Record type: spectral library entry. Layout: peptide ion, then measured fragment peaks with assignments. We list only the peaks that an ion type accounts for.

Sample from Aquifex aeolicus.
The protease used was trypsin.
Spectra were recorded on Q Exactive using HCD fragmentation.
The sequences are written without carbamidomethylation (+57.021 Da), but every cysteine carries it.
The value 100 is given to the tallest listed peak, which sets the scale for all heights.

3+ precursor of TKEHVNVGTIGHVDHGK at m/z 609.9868
204.13 / 72 (y2)
230.15 / 43 (b2)
341.19 / 91 (y3)
359.19 / 31 (b3)
366.18 / 40 (y7-H2O²⁺)
375.19 / 45 (y7²⁺)
456.22 / 53 (y4)
555.29 / 59 (y5)
595.31 / 42 (b5)
603.98 / 100 (precursor-H2O³⁺)
692.35 / 38 (y6)
735.38 / 70 (y14²⁺)
744.38 / 37 (b14²⁺)
749.37 / 91 (y7)
799.91 / 63 (y15²⁺)
966.50 / 30 (b9)
1020.53 / 31 (y10)
ID confidence: 0.99

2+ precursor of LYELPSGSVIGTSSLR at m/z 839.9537
171.11 / 3 (internal-IG)
175.12 / 1 (y1)
215.14 / 3 (internal-EL-CO)
243.13 / 2 (internal-EL)
249.16 / 25 (a2)
277.15 / 31 (b2)
293.11 / 4 (internal-YE)
378.20 / 2 (a3)
406.20 / 42 (b3)
428.21 / 2 (internal-PSGSV)
462.27 / 1 (y4)
519.28 / 4 (b4)
541.30 / 2 (internal-PSGSVI)
563.31 / 1 (y5)
571.81 / 2 (y12-H2O²⁺)
580.82 / 14 (y12²⁺)
620.34 / 10 (y6)
637.36 / 4 (y13²⁺)
733.42 / 7 (y7)
832.49 / 3 (y8)
919.52 / 3 (y9)
946.49 / 1 (b9)
976.54 / 6 (y10)
1063.58 / 9 (y11)
1142.61 / 3 (y12-H2O)
1143.60 / 2 (y12-NH3)
1160.63 / 100 (y12)
1273.72 / 7 (y13)
1385.73 / 1 (y14-NH3)
1402.75 / 7 (y14)
ID confidence: 0.99

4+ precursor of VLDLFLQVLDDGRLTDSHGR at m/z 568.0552
175.12 / 24 (y1)
185.16 / 87 (a2)
197.13 / 18 (internal-LT-H2O)
201.12 / 46 (internal-LD-CO)
213.16 / 30 (b2)
215.14 / 18 (internal-LT)
228.13 / 14 (internal-QV)
229.12 / 46 (internal-LD)
242.15 / 14 (internal-LQ)
328.19 / 29 (b3)
376.19 / 36 (internal-DLF)
456.23 / 34 (y4)
499.76 / 83 (y9²⁺)
557.27 / 88 (y10²⁺)
588.34 / 22 (b5)
614.79 / 79 (y11²⁺)
662.82 / 11 (y12-NH3²⁺)
671.33 / 74 (y12²⁺)
720.86 / 100 (y13²⁺)
742.92 / 18 (b13²⁺)
776.38 / 47 (y14-NH3²⁺)
784.89 / 31 (y14²⁺)
785.40 / 38 (y7)
841.43 / 38 (y15²⁺)
914.97 / 23 (y16²⁺)
ID confidence: 0.99

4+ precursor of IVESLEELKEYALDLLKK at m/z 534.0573
173.13 / 16 (internal-SL-CO)
183.11 / 5 (internal-SL-H2O)
185.16 / 100 (a2)
189.09 / 6 (internal-ES-CO)
199.07 / 13 (internal-ES-H2O)
201.12 / 36 (internal-SL)
213.16 / 31 (b2)
215.14 / 5 (internal-LE-CO)
217.08 / 9 (internal-ES)
229.12 / 24 (internal-VE)
242.19 / 14 (internal-LK)
243.13 / 8 (internal-LE)
257.20 / 6 (y2-H2O)
259.09 / 7 (internal-EE)
275.21 / 18 (y2)
316.15 / 4 (internal-VES)
342.20 / 7 (b3)
365.25 / 8 (y6²⁺)
372.18 / 9 (internal-LEE)
388.29 / 10 (y3)
400.76 / 5 (y7²⁺)
459.21 / 8 (internal-ESLE)
492.24 / 4 (internal-KEYA)
501.38 / 15 (y4)
568.99 / 5 (y14³⁺)
610.86 / 13 (y10²⁺)
616.40 / 35 (y5)
667.41 / 13 (y11²⁺)
722.92 / 6 (y12-H2O²⁺)
729.49 / 29 (y6)
731.93 / 13 (y12²⁺)
787.44 / 14 (y13-H2O²⁺)
796.45 / 31 (y13²⁺)
800.52 / 17 (y7)
853.00 / 13 (y14²⁺)
887.49 / 4 (y15-H2O²⁺)
896.51 / 32 (y15²⁺)
897.01 / 45 (y15²⁺ isotope)
952.52 / 8 (y16-NH3²⁺)
961.02 / 10 (y16²⁺)
961.52 / 16 (y16²⁺ isotope)
963.59 / 13 (y8)
1092.63 / 19 (y9)
ID confidence: 0.99